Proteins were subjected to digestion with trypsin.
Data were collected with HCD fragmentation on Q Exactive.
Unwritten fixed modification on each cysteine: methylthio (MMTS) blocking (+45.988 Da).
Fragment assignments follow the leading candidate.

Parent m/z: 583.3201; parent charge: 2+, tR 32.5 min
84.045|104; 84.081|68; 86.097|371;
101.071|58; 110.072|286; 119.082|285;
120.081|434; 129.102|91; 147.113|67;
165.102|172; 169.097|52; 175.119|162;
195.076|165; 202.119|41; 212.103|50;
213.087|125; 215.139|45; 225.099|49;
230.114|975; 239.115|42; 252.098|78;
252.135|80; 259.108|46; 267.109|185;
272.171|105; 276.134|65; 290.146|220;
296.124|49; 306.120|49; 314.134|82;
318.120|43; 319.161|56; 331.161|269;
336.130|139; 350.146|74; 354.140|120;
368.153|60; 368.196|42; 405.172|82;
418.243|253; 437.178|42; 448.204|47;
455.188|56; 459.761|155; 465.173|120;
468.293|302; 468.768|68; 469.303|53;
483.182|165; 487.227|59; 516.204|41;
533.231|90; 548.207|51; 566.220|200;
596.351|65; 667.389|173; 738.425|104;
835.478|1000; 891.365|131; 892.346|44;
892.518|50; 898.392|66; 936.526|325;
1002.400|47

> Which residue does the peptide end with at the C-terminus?
R = arginine.

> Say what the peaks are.
mz,ion
175.119,y1 +R
272.171,y2 +P
468.293,y4 +PV
596.351,y5 +Q
667.389,y6 +A
738.425,y7 +A
835.478,y8 +P
418.243,y8^2
936.526,y9 +T
468.768,y9^2
230.114,b2 +TQ
331.161,b3 +T
459.761,y9-H2O^2
212.103,b2-H2O
213.087,b2-NH3
314.134,b3-NH3
202.119,a2
169.097,int(PA)
368.196,int(PAAQ)
84.045,Q-NH3 immonium
101.071,Q immonium

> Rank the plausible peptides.
TQTPAAQPVPR - confident

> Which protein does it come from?
Parafibromin (CDC73, Q6P1J9), residues 332 to 342.

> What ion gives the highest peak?
The peak at m/z 835.478 comes from y8, that is, the last 8 residues (PAAQPVPR), charge 1+.

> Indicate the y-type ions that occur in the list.
y1, y2, y4, y5, y6, y7, y8 and y9.